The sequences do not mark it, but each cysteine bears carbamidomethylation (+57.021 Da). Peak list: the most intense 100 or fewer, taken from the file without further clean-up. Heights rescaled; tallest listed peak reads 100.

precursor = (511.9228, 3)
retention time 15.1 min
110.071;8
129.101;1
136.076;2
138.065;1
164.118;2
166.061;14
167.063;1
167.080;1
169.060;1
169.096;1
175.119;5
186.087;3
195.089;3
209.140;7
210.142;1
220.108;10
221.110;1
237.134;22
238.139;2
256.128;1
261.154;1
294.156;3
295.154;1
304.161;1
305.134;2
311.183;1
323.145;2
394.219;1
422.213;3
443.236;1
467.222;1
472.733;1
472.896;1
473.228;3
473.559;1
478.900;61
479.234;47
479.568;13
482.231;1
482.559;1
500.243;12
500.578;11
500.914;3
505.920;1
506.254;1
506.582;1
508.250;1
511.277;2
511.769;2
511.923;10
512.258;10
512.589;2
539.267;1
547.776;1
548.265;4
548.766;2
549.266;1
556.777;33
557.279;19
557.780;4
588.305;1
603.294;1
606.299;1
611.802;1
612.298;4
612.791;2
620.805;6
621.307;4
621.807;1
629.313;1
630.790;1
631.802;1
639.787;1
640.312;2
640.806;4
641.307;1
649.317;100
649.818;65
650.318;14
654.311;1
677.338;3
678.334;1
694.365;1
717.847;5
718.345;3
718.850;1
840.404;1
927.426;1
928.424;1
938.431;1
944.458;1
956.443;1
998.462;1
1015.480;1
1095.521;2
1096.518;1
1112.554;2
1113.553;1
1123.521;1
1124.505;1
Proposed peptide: VHGQPASYAYRER
Match confidence: 0.99
Alternative assignments: n/a
PTMs: none
Monoisotopic mass: 1532.7484 Da
Precursor error: -1.2 ppm
Matched intensity: 86%
Bonds covered: 10 of 12
Neutral mass: 1532.747 Da
Fragment matches: {"175.119": "y1", "304.161": "y2", "694.365": "y5", "944.458": "y7", "472.733": "y7^2", "508.250": "y8^2", "1112.554": "y9", "556.777": "y9^2", "620.805": "y10^2", "649.317": "y11^2", "717.847": "y12^2", "478.900": "y12^3", "237.134": "b2", "294.156": "b3", "422.213": "b4", "677.338": "b7", "840.404": "b8", "443.236": "y3-NH3", "606.299": "y4-NH3", "927.426": "y7-NH3", "998.462": "y8-NH3", "1095.521": "y9-NH3", "547.776": "y9-H2O^2", "548.265": "y9-NH3^2", "611.802": "y10-H2O^2", "612.298": "y10-NH3^2", "640.312": "y11-H2O^2", "640.806": "y11-NH3^2", "209.140": "a2", "394.219": "a4", "505.920": "p-H2O^3", "511.923": "p^3", "169.096": "internal PA", "186.087": "internal GQ", "195.089": "internal HG", "256.128": "internal PAS", "323.145": "internal HGQ", "110.071": "imm. H", "136.076": "imm. Y", "210.142": "a2 isotope", "238.139": "b2 isotope", "479.234": "y12^3 isotope", "479.568": "y12^3 2nd isotope", "506.254": "p-H2O^3 isotope", "512.258": "p^3 isotope", "512.589": "p^3 2nd isotope", "548.766": "y9-NH3^2 isotope", "549.266": "y9-NH3^2 2nd isotope", "557.279": "y9^2 isotope", "557.780": "y9^2 2nd isotope", "621.307": "y10^2 isotope", "621.807": "y10^2 2nd isotope", "641.307": "y11-NH3^2 isotope", "649.818": "y11^2 isotope", "650.318": "y11^2 2nd isotope", "718.345": "y12^2 isotope", "718.850": "y12^2 2nd isotope", "928.424": "y7-NH3 isotope", "1096.518": "y9-NH3 isotope", "1113.553": "y9 isotope"}

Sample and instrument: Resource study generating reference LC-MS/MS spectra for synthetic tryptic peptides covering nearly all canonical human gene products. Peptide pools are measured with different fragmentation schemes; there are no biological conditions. Sample conditions: run type: standard. Dissociation method: HCD. Sample: chemically synthesised peptides.